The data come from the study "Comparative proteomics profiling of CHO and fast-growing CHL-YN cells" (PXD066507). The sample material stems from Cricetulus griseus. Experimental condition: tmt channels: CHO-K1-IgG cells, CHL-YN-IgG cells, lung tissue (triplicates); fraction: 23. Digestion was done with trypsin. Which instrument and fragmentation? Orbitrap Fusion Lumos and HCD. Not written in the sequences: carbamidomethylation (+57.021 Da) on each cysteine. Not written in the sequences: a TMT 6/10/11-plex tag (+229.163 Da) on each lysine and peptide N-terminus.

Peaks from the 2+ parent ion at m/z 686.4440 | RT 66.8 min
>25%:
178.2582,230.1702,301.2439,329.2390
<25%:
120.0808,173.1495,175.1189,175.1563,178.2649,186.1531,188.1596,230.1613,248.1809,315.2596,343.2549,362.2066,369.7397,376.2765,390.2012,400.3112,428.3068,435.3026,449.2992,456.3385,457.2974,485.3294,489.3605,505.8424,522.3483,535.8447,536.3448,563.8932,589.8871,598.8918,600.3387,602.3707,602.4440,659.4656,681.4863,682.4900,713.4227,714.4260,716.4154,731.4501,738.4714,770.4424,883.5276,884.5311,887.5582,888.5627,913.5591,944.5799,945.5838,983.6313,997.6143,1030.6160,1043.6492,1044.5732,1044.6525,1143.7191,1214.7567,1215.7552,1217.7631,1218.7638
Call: VVGPMGLLK (almost certain, 99%)
Formula: C58[13C]8H116N12[15N]2O14S; Calculated mass: 1370.8725 Da; Mass error: +0.7 ppm; Bond coverage: 7 of 8; Precursor neutral mass: 1370.873 Da; Stretches of unproven order: P4-M5
Identified fragments: whole tag (230.1702) | a1 (301.2439) | b1 (329.2390) | y1 (376.2765) | a2 (400.3112) | b2 (428.3068) | b3 (485.3294) | y2 (489.3605) | y3 (602.4440) | y4 (659.4656) | b5 (713.4227) | b6 (770.4424) | b7 (883.5276) | y6 (887.5582) | y7 (944.5799) | y8 (1043.6492)